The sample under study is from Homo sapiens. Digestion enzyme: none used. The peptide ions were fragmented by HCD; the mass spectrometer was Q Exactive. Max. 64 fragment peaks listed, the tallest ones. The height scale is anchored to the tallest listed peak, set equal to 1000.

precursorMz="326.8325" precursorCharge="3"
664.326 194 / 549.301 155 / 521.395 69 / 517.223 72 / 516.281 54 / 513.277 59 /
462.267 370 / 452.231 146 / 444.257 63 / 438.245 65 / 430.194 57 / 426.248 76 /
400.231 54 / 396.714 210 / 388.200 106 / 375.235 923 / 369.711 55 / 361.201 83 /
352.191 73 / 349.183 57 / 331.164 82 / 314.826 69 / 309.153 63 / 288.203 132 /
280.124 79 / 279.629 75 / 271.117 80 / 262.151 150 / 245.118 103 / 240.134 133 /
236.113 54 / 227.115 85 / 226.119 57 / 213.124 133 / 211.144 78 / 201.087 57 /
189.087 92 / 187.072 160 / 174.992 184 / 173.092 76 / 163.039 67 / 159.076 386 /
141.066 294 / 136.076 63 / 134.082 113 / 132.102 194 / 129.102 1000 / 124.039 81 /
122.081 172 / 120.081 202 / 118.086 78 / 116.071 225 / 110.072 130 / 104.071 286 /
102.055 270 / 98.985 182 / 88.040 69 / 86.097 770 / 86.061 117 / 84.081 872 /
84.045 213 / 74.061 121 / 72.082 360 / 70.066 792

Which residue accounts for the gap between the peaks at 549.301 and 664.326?
Between the peaks lies a gap of 115.025, matching aspartate (D), for which the residue mass is 115.027.

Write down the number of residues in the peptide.
Residues: 9.

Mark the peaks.
132.102 [y1]; 288.203 [y2]; 375.235 [y3]; 462.267 [y4]; 549.301 [y5]; 664.326 [y6]; 396.714 [y7 2+]; 187.072 [b2]; 430.194 [b4]; 517.223 [b5]; 444.257 [y4-H2O]; 388.200 [y7-NH3 2+]; 452.231 [y8-H2O 2+]; 159.076 [a2]; 331.164 [int KDS]; 84.045 [imm E-H2O]; 84.081 [imm K-NH3]; 86.097 [imm L/I]; 88.040 [imm D]; 102.055 [imm E]

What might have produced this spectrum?
GEKDSSSRL, 99%

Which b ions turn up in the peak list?
b2, b4 and b5.